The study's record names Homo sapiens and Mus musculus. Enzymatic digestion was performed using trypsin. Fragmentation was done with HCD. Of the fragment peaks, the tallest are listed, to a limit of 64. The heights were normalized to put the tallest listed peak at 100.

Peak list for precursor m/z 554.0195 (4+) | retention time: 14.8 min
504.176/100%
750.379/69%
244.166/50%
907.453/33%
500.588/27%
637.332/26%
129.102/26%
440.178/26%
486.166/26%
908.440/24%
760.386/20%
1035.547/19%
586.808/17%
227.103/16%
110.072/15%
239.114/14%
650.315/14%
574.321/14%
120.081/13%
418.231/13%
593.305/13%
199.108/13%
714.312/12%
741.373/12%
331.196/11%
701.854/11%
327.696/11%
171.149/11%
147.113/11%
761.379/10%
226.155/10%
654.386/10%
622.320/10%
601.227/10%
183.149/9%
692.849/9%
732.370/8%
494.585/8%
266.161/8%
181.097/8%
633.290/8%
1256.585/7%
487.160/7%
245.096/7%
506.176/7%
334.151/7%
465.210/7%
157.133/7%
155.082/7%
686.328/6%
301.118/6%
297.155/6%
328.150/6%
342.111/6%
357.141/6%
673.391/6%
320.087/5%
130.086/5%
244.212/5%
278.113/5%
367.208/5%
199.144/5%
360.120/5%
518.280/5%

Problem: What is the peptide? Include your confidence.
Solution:
- M[Oxidation]PDSGPLPETHKFGEGVSSPK - near certain, 99%

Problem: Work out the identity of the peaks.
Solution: 110.072 -> imm(H), 120.081 -> imm(F), 129.102 -> y1-H2O, 130.086 -> y1-NH3, 147.113 -> y1, 155.082 -> internal GP, 181.097 -> b2-CH4SO, 199.108 -> internal PE-CO, 226.155 -> y2-H2O, 227.103 -> internal PE, 239.114 -> internal TH, 244.166 -> y2, 245.096 -> b2, 266.161 -> internal HK, 328.150 -> internal PET, 331.196 -> y3, 342.111 -> b3-H2O, 357.141 -> internal PDSG, 360.120 -> b3, 367.208 -> internal THK, 418.231 -> y4, 440.178 -> b5-CH4SO, 465.210 -> internal PETH, 486.166 -> b5-H2O, 500.588 -> y14+++, 504.176 -> b5, 518.280 -> y10++, 574.321 -> y6, 586.808 -> y11++, 593.305 -> internal PETHK, 601.227 -> b6, 637.332 -> y12++, 650.315 -> b7-CH4SO, 686.328 -> y7-NH3, 692.849 -> y13-H2O++, 701.854 -> y13++, 714.312 -> b7, 741.373 -> y14-H2O++, 750.379 -> y14++, 760.386 -> y8, 907.453 -> y9, 1035.547 -> y10

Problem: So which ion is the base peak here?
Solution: The signal at m/z 504.176 corresponds to b5, namely the first 5 residues (MPDSG), charge 1+.